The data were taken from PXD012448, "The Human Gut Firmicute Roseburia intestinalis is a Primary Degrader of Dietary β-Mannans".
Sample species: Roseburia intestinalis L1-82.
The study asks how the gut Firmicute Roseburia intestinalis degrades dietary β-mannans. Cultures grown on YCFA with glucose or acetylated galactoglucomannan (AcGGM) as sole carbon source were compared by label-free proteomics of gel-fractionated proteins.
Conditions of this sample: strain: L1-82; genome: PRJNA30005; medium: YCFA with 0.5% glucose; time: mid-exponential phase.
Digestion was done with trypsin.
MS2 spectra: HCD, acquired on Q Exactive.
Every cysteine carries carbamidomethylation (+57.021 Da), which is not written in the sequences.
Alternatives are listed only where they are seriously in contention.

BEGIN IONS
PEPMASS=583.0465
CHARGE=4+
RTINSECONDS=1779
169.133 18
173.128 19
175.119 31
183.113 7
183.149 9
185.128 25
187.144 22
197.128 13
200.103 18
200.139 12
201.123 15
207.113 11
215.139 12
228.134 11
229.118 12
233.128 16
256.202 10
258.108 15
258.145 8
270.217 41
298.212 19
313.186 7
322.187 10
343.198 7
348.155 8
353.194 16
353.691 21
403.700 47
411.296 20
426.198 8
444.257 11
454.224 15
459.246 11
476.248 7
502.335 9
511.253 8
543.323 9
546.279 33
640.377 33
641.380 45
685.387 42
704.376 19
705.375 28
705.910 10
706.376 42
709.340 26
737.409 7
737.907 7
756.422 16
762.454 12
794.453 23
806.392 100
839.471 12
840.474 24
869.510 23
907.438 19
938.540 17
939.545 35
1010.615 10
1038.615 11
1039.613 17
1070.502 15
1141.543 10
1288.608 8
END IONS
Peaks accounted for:
y1: 175.119
y2: 322.187
y3: 459.246
y4: 546.279
y5: 709.340
y6: 806.392
y6++: 403.700
y7: 907.438
y7++: 454.224
y8: 1070.502
y9: 1141.543
y10: 1288.608
b2: 185.128
b3: 313.186
b5-H2O: 511.253
internal-SIAA: 343.198
internal-EFA: 348.155
internal-AKEF: 476.248
Match: LAQESIAAKEFAYTPYSHFR (near certain, 99%)
PTMs: none
Theoretical neutral mass: 2328.1539 Da
Taxon: Roseburia intestinalis
Order not shown by the fragments: L1-A2, E4-E10